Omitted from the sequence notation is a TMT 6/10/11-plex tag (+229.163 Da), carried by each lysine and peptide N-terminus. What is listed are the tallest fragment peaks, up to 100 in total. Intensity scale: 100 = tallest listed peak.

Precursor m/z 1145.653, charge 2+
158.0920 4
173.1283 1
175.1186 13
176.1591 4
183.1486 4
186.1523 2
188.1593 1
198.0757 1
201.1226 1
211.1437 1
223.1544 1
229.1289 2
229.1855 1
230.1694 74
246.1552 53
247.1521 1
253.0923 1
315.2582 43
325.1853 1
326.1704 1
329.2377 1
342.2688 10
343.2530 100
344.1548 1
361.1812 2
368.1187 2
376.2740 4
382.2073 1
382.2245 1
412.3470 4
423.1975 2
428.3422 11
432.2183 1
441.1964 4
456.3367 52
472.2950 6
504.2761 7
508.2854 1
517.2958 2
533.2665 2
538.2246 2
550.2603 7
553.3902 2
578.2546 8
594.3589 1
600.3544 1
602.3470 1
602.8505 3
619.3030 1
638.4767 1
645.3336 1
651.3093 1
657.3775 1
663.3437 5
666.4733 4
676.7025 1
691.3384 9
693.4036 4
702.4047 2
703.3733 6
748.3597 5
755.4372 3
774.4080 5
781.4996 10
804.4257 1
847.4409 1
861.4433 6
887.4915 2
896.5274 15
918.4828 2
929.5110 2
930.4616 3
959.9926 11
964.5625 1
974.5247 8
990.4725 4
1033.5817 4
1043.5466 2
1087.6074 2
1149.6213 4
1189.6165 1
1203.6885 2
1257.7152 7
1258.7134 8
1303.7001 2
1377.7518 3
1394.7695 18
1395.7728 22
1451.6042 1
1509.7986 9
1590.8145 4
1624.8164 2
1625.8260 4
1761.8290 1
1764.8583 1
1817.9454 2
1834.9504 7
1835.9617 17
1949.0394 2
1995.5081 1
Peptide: IIPIDDHLGISIAGLTADAR (confidence 99%)
Formula: C99[13C]4H173N26[15N]O31
Bonds covered: 17 of 19
Protein: Proteasome subunit alpha type-1 (Prosalpha6, P12881)
Position in protein: 63-82
Taxon: Drosophila melanogaster
Measured neutral mass: 2289.291 Da
Order not shown by the fragments: L8-G9, G14-L15
Annotated peaks: y(1)-17 = 158.0920 | internal-IS-28 = 173.1283 | y(1) = 175.1186 | internal-IP-28 = 183.1486 | internal-IS = 201.1226 | internal-IP = 211.1437 | y(2)-17 = 229.1289 | cleaved tag = 230.1694 | y(2) = 246.1552 | internal-DH = 253.0923 | a(1) = 315.2582 | internal-PID = 326.1704 | b(1) = 343.2530 | y(3)-17 = 344.1548 | y(3) = 361.1812 | internal-DDH = 368.1187 | internal-DHLG = 423.1975 | a(2) = 428.3422 | y(4) = 432.2183 | internal-PIDD = 441.1964 | b(2) = 456.3367 | y(5) = 533.2665 | b(3) = 553.3902 | internal-PIDDH = 578.2546 | a(4) = 638.4767 | b(4) = 666.4733 | internal-PIDDHL = 691.3384 | b(11)-18^2+ = 693.4036 | b(11)^2+ = 702.4047 | y(7) = 703.3733 | y(8) = 774.4080 | b(5) = 781.4996 | y(9) = 887.4915 | b(6) = 896.5274 | y(10) = 974.5247 | b(7) = 1033.5817 | y(11) = 1087.6074 | b(9) = 1203.6885 | y(13) = 1257.7152 | y(13) M+1 = 1258.7134 | y(14)-17 = 1377.7518 | y(14) = 1394.7695 | y(14) M+1 = 1395.7728 | y(15) = 1509.7986 | y(16) = 1624.8164 | y(18)-17 = 1817.9454 | y(18) = 1834.9504

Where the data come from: The sample derives from Drosophila melanogaster. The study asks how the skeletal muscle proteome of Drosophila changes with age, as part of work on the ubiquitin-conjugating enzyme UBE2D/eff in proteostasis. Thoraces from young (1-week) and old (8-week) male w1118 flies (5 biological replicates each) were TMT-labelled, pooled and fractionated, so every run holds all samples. Experimental condition: run type: fraction series; strain: w1118; material: thorax (skeletal muscle), male; mixed conditions: age 1 week and 8 weeks; fraction: 3. The digesting enzyme was trypsin. MS/MS on Orbitrap Fusion, fragmentation by HCD.